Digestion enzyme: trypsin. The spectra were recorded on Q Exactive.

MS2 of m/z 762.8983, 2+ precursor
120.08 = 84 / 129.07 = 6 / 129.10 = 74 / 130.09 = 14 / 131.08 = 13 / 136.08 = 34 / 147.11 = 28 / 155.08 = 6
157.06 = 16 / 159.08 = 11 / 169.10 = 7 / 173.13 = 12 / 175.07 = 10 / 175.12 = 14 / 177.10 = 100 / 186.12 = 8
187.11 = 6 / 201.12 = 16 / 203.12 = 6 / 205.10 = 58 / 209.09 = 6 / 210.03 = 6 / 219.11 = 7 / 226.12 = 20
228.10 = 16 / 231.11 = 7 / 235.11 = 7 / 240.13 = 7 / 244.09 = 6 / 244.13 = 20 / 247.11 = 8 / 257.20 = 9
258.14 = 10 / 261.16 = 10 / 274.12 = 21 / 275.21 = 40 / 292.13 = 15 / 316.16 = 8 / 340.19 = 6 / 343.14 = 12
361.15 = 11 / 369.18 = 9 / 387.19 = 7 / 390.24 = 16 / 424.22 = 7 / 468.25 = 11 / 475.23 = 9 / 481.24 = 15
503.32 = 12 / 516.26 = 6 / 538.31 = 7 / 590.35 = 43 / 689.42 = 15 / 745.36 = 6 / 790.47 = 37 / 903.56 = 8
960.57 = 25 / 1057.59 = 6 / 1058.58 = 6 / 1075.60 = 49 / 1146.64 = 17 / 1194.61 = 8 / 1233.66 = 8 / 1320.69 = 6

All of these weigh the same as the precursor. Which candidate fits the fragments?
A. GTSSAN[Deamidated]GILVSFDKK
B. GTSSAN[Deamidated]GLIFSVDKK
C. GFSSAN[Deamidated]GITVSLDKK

Best fit: C
The number of matched b and y ions is 4 for A, 4 for B and 15 for C.

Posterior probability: 99%
Fragment annotation: 120.08 [immonium F], 129.10 [y1-H2O], 130.09 [y1-NH3], 131.08 [internal SA-CO], 147.11 [y1], 157.06 [internal SS-H2O], 159.08 [internal SA], 169.10 [internal VS-H2O], 173.13 [internal TV-CO], 175.07 [internal SS], 177.10 [a2], 187.11 [internal VS], 201.12 [internal TV], 205.10 [b2], 235.11 [internal FS], 244.09 [internal AN[Deamidated]G], 244.13 [internal DK], 257.20 [y2-H2O], 274.12 [b3-H2O], 275.21 [y2], 292.13 [b3], 361.15 [b4-H2O], 390.24 [y3], 503.32 [y4], 538.31 [y10^2], 590.35 [y5], 689.42 [y6], 790.47 [y7], 960.57 [y9], 1057.59 [y10-H2O], 1058.58 [y10-NH3], 1075.60 [y10], 1146.64 [y11], 1233.66 [y12], 1320.69 [y13]